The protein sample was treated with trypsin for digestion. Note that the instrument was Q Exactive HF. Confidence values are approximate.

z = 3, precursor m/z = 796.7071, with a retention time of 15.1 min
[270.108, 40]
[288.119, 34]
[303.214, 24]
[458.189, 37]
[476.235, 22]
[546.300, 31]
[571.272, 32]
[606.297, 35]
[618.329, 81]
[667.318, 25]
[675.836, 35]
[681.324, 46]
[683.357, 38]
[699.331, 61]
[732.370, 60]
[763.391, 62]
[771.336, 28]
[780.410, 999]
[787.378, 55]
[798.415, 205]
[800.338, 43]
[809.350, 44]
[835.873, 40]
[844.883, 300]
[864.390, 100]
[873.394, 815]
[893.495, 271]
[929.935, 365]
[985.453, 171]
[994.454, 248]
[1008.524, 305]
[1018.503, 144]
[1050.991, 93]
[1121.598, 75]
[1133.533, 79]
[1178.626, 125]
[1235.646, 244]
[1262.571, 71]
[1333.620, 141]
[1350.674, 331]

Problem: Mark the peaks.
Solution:
y4 476.235
y8 1018.503
y9 1133.533
y10 1262.571
y11 1333.620
y11(2+) 667.318
y14(2+) 844.883
y15(2+) 873.394
y16(2+) 929.935
y17(2+) 994.454
y18(2+) 1050.991
b3 288.119
y14-H2O(2+) 835.873
y15-H2O(2+) 864.390
y17-H2O(2+) 985.453
b3-H2O 270.108

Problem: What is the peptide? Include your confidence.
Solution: ASEIELGPEEAEDERKEAEEK, confident

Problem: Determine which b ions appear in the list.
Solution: b3.

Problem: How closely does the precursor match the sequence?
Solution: From the calculated m/z, 796.7065, an error of +0.8 ppm follows.

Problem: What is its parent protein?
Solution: PB1 domain-containing protein (PPAR00522_LOCUS13407, A0A7S0V5M7, Polytomella parva), residues 618 to 638.